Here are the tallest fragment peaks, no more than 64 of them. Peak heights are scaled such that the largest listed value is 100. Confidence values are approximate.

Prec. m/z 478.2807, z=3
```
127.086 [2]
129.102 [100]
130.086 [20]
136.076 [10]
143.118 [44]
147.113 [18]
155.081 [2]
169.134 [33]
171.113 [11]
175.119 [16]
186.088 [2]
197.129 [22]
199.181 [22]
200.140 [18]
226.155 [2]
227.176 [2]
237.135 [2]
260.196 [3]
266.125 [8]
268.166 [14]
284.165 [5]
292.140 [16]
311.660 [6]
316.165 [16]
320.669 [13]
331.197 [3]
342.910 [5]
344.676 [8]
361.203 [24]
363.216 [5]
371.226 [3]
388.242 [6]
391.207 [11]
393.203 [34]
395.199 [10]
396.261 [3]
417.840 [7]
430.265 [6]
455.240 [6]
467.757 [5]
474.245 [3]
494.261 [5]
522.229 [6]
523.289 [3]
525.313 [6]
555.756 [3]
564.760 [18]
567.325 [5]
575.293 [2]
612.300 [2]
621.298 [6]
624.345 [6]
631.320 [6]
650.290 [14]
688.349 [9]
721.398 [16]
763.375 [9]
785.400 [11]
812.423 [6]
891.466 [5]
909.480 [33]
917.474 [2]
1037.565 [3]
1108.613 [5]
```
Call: KPVAKPGTEHQIK
Estimated probability: 99%
Modifications: none
Monoisotopic mass: 1431.8198 Da
Precursor error: +0.3 ppm
Bonds covered: 9 of 12
Protein's organism: Treponema denticola
What each peak is: 129.102 [y1-H2O], 909.480 [y8], 130.086 [y1-NH3], 147.113 [y1], 455.240 [y8²⁺], 812.423 [y7], 525.313 [y4], 891.466 [y8-H2O], 1108.613 [y10], 523.289 [b10²⁺], 371.226 [y3-NH3], 396.261 [b4], 260.196 [y2], 1037.565 [y9], 226.155 [b2]

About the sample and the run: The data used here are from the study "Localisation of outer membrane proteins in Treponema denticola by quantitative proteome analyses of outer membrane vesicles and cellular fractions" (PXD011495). The biological source of the sample is Treponema denticola ATCC 35405. Proteins were proteolysed with trypsin. Acquisition instrument: Q Exactive.